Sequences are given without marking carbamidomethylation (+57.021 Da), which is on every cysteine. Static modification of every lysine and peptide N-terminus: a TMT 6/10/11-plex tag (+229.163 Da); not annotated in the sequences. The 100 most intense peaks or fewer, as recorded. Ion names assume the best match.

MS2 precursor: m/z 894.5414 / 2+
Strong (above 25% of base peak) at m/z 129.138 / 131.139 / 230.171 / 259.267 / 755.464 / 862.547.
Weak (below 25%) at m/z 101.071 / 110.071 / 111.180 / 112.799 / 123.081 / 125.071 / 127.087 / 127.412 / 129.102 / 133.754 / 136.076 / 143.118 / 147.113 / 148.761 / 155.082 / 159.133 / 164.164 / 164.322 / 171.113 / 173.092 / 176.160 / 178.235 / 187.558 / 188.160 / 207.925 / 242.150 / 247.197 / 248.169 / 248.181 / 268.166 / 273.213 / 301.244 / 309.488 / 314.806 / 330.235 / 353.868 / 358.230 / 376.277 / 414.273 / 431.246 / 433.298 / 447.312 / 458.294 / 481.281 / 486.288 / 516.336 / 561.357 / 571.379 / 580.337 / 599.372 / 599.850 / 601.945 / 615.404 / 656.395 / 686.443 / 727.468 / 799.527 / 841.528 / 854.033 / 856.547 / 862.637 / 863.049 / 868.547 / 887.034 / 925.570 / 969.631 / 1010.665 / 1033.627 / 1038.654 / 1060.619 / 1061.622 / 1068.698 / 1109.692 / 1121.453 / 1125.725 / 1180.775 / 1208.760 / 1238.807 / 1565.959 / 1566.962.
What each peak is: 376.277 [y1] | 433.298 [y2] | 580.337 [y3] | 1033.627 [y8] | 358.230 [b1] | 486.288 [b2] | 599.372 [b3] | 656.395 [b4] | 755.464 [b5] | 868.547 [b6] | 925.570 [b7] | 1038.654 [b8] | 1109.692 [b9] | 1208.760 [b10] | 516.336 [y3-CH4SO] | 615.404 [y4-CH4SO] | 686.443 [y5-CH4SO] | 799.527 [y6-CH4SO] | 856.547 [y7-CH4SO] | 969.631 [y8-CH4SO] | 1068.698 [y9-CH4SO] | 1125.725 [y10-CH4SO] | 1238.807 [y11-CH4SO] | 330.235 [a1] | 458.294 [a2] | 571.379 [a3] | 727.468 [a5] | 1010.665 [a8] | 862.547 [prec-CH4SO++] | 242.150 [int. GLA] | 101.071 [immonium Q] | 230.171 [cleaved tag] | 129.138 [tag reporter] | 131.139 [tag reporter] | 863.049 [prec-CH4SO++ isotope]
Call: QQIGVIGLAVM[Oxidation]GK, near certain
Elemental formula: C74[13C]8H144N18[15N]2O21S | Theoretical neutral mass: 1787.0745 Da | Error: -3.5 ppm | Matched intensity: 62% | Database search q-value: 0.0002 | From protein: 6-phosphogluconate dehydrogenase, NADP(+)-dependent, decarboxylating (gndA, P80859) | Residues: 4-16 | Organism: Bacillus subtilis

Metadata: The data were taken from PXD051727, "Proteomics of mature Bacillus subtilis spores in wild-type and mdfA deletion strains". Organism(s): Bacillus subtilis PY79. Experimental condition: strain: PY79; material: mature spores; extract: high pH reversed-phase peptide fraction; fraction: 7. Digestion enzyme: trypsin. Data acquired on Orbitrap Fusion.